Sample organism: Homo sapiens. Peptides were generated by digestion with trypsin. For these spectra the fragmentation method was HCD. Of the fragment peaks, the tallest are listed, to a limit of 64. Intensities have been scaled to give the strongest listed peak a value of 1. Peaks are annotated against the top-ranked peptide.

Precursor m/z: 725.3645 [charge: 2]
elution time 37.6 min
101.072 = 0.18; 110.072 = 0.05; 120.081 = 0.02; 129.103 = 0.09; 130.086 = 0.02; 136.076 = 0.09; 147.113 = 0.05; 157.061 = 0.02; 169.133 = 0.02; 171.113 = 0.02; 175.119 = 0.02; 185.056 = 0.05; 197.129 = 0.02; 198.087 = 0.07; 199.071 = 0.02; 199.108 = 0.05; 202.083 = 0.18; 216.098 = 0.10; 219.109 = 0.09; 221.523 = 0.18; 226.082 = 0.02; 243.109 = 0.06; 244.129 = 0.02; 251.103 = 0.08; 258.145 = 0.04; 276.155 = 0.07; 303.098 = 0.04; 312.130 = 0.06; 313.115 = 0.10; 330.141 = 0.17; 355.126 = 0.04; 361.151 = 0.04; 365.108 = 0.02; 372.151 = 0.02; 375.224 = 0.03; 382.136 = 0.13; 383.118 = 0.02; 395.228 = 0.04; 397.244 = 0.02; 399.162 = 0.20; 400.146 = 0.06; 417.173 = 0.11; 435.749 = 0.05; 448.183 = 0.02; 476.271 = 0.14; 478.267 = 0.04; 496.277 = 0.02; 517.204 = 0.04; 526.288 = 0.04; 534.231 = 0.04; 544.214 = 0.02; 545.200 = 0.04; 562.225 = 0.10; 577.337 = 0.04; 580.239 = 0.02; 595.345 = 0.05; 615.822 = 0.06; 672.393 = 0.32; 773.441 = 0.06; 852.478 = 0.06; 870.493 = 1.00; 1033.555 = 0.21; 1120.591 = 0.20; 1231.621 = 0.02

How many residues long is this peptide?
Residue count: 13.

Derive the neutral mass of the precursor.
Multiplying (m/z − 1.00728) by 2 gives a neutral mass of 1448.714 Da.

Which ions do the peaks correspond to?
147.11: y1 +K, 276.16: y2 +E, 375.22: y3 +V, 476.27: y4 +T, 672.39: y6 +PV, 773.44: y7 +T, 870.49: y8 +P, 435.75: y8++, 1033.56: y9 +Y, 1120.59: y10 +S, 202.08: b2 +SN, 330.14: b3 +Q, 417.17: b4 +S, 580.24: b5 +Y, 129.10: y1-H2O, 130.09: y1-NH3, 258.15: y2-H2O, 852.48: y8-H2O, 1231.62: y11-NH3, 615.82: y11-H2O++, 185.06: b2-NH3, 312.13: b3-H2O, 313.12: b3-NH3, 399.16: b4-H2O, 400.15: b4-NH3, 562.23: b5-H2O, 169.13: internal-PV-CO, 171.11: internal-PT-CO, 197.13: internal-PV, 198.09: internal-QS-H2O, 199.11: internal-PT, 216.10: internal-QS, 243.11: internal-NQ, 251.10: internal-SY, 395.23: internal-PTPV, 397.24: internal-PVTV, 496.28: internal-PTPVT, 526.29: internal-PVTVE, 595.35: internal-PTPVTV, 101.07: immonium Q, 136.08: immonium Y

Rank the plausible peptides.
SNQSYPTPVTVEK
Assignment confidence: confident, 99%

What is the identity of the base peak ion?
The peak at m/z 870.493 belongs to y8, i.e. the last 8 residues (PTPVTVEK), charge 1+.

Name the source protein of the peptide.
RCC1 and BTB domain-containing protein 2 (RCBTB2, O95199), residues 295 to 307.

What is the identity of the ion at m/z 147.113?
The peak at m/z 147.113 is assigned to y1, which represents the last residue (K), charge 1+.